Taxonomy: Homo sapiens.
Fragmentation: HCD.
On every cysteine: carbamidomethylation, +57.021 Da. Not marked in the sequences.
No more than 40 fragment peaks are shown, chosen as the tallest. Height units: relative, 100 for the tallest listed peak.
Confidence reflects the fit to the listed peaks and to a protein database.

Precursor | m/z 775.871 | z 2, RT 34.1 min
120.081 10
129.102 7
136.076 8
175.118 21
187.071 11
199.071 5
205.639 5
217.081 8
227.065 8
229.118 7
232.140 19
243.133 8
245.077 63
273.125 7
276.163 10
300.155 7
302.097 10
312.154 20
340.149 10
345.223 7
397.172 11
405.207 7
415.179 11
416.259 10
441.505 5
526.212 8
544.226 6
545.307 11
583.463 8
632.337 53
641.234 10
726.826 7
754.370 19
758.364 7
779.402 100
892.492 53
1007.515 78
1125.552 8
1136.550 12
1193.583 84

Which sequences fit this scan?
* EDIGEDLFSEALGR	99%

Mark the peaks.
* 779.402 = y7
* 1193.583 = y11
* 1007.515 = y9
* 245.077 = b2
* 892.492 = y8
* 632.337 = y6
* 175.118 = y1
* 232.140 = y2
* 1136.550 = y10
* 545.307 = y5
* 397.172 = b4-H2O
* 415.179 = b4
* 187.071 = internal GE
* 641.234 = b6-H2O
* 302.097 = internal GED
* 120.081 = immonium F
* 340.149 = b3-H2O
* 416.259 = y4
* 526.212 = b5-H2O
* 217.081 = a2
* 227.065 = b2-H2O
* 345.223 = y3
* 229.118 = internal DI
* 300.155 = internal IGE
* 544.226 = b5